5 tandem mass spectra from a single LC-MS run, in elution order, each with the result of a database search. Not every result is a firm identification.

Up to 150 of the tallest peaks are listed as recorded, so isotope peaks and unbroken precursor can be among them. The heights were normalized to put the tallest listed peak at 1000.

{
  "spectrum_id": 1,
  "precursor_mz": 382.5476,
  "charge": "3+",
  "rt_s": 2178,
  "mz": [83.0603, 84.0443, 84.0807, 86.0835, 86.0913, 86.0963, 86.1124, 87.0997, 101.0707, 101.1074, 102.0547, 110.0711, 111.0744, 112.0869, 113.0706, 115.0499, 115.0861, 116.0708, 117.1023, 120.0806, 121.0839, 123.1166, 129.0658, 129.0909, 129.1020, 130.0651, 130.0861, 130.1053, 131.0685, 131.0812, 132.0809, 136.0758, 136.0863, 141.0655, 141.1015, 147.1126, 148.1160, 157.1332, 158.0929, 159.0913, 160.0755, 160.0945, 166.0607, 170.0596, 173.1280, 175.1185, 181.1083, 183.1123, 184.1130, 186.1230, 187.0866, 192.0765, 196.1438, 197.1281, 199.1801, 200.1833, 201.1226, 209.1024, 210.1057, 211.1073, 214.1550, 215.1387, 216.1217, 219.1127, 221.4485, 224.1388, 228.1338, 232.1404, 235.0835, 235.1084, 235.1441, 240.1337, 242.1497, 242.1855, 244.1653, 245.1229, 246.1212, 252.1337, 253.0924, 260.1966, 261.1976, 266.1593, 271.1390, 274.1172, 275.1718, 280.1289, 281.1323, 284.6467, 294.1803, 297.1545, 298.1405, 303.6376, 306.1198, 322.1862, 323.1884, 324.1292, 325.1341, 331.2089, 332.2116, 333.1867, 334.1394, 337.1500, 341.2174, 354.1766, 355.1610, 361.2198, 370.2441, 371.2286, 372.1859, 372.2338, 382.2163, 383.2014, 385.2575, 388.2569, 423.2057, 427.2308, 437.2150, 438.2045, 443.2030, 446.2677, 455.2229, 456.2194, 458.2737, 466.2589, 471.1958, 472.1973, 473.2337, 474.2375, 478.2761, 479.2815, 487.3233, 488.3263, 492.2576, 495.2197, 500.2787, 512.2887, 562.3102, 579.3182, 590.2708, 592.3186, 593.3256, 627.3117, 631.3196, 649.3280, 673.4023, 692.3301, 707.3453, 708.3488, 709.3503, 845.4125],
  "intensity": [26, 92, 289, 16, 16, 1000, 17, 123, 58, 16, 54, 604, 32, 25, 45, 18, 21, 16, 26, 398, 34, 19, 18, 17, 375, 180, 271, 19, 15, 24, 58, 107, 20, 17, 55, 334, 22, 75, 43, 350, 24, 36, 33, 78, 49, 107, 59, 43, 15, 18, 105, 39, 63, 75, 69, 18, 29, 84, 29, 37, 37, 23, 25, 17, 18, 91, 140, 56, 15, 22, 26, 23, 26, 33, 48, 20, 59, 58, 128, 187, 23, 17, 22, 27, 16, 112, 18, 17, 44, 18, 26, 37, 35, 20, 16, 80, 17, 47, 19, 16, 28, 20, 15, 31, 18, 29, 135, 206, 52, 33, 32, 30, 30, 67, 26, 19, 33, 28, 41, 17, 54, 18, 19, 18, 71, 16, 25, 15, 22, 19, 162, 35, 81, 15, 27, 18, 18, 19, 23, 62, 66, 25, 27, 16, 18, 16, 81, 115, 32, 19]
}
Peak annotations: L/I immonium (86.0963); y(1)-H2O (129.1020); W immonium (159.0913); y(1) (147.1126); K-NH3 immonium (84.0807); y(1)-NH3 (130.0861); y(3)-NH3 (371.2286); y(2) (260.1966); y(4) (487.3233); y(3)-H2O (370.2441); L/I immonium 13C (87.0997); E-H2O immonium (84.0443); y(3) (388.2569); Q immonium (101.0707); b(4)-H2O (455.2229); a(1) (102.0547); b(3) (372.1859); y(4)++ (244.1653); W immonium 13C (160.0945); y(4) 13C (488.3263); y(2)-H2O (242.1855); y(3)-NH3 13C (372.2338); b(3)-H2O (354.1766); y(8)-NH3++ (500.2787); b(2)-NH3 (298.1405); b(4) (473.2337); y(2) 13C (261.1976); y(1) 13C (148.1160); y(1)-H2O 13C (130.1053); b(2)-H2O (297.1545); b(3)-NH3 (355.1610); y(5) (673.4023); K immonium (101.1074); internal VQL (341.2174); b(4) 13C (474.2375)
Possible identities:
* EK(+57.02)GTWVQLK (0.65)
* (+57.02)-EKGTWVQLK (0.05)
* something else (0.30)
Same sequence; the site is what is uncertain.

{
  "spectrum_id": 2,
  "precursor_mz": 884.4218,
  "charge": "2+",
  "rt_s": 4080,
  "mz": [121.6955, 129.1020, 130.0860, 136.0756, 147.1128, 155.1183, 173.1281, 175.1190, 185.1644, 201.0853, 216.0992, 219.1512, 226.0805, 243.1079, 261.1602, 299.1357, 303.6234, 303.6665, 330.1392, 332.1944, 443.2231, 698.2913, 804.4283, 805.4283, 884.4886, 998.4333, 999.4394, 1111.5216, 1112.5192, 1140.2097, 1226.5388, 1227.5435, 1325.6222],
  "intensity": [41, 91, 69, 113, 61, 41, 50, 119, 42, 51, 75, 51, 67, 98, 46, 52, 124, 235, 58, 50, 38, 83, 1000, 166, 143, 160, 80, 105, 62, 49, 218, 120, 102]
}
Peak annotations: y(10) (1226.5388); y(8) (998.4333); y(10) 13C (1227.5435); y(1) (175.1190); Y immonium (136.0756); y(9) (1111.5216); y(11) (1325.6222); y(5) (698.2913); y(8) 13C (999.4394); y(9) 13C (1112.5192); internal SNQ (330.1392); a(2) (173.1281); b(4) (443.2231)
Possible identities:
* ISNQVDLSNVC(+57.02)AQ(+0.98)YR (0.80)
* ISNQVDLSN(+0.98)VC(+57.02)AQYR (0.05)
* something else (0.15)
Same sequence; the site is what is uncertain.

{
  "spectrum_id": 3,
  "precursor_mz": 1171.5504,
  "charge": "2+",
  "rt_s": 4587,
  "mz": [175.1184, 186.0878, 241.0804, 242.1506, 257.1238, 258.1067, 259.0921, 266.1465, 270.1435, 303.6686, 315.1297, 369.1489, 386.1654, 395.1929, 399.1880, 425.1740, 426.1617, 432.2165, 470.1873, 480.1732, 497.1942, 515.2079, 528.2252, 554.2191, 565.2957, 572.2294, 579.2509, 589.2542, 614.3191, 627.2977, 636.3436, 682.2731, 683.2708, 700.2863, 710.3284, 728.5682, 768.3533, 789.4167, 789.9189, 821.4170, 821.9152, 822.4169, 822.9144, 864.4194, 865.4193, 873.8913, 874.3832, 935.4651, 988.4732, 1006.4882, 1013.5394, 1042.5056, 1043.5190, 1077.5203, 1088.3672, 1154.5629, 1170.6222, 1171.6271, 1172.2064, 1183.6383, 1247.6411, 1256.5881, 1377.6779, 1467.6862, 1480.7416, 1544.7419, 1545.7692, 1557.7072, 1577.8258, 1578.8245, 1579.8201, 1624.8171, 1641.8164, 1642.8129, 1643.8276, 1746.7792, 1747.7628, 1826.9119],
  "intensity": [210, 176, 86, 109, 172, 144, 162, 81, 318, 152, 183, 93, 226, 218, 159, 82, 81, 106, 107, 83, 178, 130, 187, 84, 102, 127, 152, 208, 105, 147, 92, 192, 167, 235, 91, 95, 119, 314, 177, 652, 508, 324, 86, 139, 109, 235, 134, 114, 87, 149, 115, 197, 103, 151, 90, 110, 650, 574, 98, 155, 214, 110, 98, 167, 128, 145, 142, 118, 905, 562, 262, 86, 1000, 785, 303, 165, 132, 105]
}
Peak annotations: y(17) (1641.8164); y(17)-CH4SO (1577.8258); y(17) 13C (1642.8129); y(17)++ (821.4170); y(17)-CH4SO 13C (1578.8245); y(17)++ 13C (821.9152); y(17)++ 13C2 (822.4169); y(17)-CH4SO++ (789.4167); y(17) 13C2 (1643.8276); y(17)-CH4SO 13C2 (1579.8201); b(7) (700.2863); b(4) (386.1654); internal PPAE (395.1929); y(13) (1247.6411); y(1) (175.1184); b(7)-H2O (682.2731); internal GQE (315.1297); b(5)-H2O (497.1942); y(17)-CH4SO++ 13C (789.9189); internal GQ (186.0878); b(3) (257.1238); b(7)-H2O 13C (683.2708); internal EE (259.0921); y(13)-CH4SO (1183.6383); y(5) (579.2509); y(11) (1077.5203); y(10) (1006.4882); y(16) (1544.7419); internal QE (258.1067); y(8) (864.4194); b(5) (515.2079); b(6) (572.2294); y(11)-CH4SO (1013.5394); y(9) (935.4651); internal GLA (242.1506); y(8) 13C (865.4193); y(4) (432.2165); y(6)-CH4SO (614.3191); y(19) (1826.9119); internal PPAEGL (565.2957); y(10)-H2O (988.4732); internal EE-H2O (241.0804); y(17)++ 13C3 (822.9144); y(17)-NH3 (1624.8171); b(6)-H2O (554.2191); internal PPA (266.1465)
Possible identities:
* AGQEEGQPPAEGLAAASVVM(+15.99)AADR via the M+1 peak (0.99)
Chemical formula: C96H157N29O37S | Intensity explained: 67% | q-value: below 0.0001

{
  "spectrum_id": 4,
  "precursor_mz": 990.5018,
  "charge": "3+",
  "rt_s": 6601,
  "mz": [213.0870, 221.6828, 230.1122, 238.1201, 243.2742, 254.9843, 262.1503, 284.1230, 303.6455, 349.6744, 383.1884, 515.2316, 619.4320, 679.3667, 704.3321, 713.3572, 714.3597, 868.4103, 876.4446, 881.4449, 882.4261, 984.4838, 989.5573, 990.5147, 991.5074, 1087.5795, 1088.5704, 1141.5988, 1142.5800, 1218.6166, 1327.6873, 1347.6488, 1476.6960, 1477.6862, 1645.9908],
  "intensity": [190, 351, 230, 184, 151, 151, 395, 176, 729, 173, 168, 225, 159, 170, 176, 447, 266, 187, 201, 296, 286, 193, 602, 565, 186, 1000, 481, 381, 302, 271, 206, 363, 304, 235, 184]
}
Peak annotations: y(10) (1087.5795); y(2) (262.1503); b(10) (1141.5988); y(12) (1347.6488); y(13) (1476.6960); y(11) (1218.6166); b(4) (515.2316); p-NH3+++ (984.4838); b(3)-NH3 (383.1884)
Possible identities:
* RWGDSVLLVDLTHEEMPQSIVEATSR via the M+1 peak (0.90)
Chemical formula: C128H206N36O43S | Intensity explained: 31% | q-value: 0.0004

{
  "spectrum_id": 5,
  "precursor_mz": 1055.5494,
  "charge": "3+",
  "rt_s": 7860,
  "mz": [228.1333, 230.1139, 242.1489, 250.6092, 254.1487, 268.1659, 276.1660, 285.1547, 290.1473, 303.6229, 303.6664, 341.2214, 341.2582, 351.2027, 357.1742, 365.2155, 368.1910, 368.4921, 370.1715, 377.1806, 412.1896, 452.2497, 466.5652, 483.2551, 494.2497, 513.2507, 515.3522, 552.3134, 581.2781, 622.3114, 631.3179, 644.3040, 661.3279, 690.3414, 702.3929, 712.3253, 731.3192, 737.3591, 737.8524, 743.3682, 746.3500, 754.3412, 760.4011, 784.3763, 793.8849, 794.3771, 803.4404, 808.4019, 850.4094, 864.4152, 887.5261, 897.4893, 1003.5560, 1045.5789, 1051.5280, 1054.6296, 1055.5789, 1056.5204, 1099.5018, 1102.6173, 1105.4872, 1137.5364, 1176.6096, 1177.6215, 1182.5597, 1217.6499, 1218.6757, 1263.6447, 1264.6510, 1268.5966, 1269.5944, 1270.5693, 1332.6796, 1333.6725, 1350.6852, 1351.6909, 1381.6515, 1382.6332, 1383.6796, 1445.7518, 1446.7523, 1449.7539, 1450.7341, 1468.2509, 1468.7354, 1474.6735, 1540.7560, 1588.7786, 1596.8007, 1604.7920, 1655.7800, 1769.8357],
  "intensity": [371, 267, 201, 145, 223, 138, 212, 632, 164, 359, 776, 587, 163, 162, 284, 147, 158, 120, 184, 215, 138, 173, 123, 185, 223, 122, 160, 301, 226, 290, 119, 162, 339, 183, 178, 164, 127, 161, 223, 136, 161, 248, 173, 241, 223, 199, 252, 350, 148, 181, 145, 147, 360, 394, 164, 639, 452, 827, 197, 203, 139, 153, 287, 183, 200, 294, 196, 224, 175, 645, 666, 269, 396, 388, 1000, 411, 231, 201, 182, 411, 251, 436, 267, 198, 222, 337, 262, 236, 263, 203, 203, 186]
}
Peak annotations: b(12)-H2O (1269.5944); y(13) (1445.7518); y(12) (1332.6796); y(12) 13C (1333.6725); b(2) (228.1333); y(9) (1003.5560); b(14)-NH3 (1474.6735); y(11) (1217.6499); y(7) (803.4404); y(13) 13C (1446.7523); b(15)-H2O++ (793.8849); b(14)-NH3++ (737.8524); internal ATFG (377.1806); b(15) (1604.7920); y(10) (1102.6173); y(27)++ (1468.2509); y(6) (702.3929); y(4) (452.2497); y(3) (351.2027); b(12)++ (644.3040); b(14)++ (746.3500); b(14)-H2O++ (737.3591)
Possible identities:
* QVSDDLTERAATFGLILDDVSLTHLTFGK via the M+2 peak (0.90)
Chemical formula: C140H224N36O47 | Intensity explained: 24% | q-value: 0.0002

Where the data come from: Species listed for the study: Caenorhabditis elegans and Homo sapiens. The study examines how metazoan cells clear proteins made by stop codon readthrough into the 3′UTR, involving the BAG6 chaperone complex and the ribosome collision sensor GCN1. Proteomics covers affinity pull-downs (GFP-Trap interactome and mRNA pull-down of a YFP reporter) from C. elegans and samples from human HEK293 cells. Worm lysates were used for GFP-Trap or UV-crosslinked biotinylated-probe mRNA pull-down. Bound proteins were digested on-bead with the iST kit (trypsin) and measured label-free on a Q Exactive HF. The peptides come from proteins digested with trypsin. Setup: Q Exactive HF, HCD.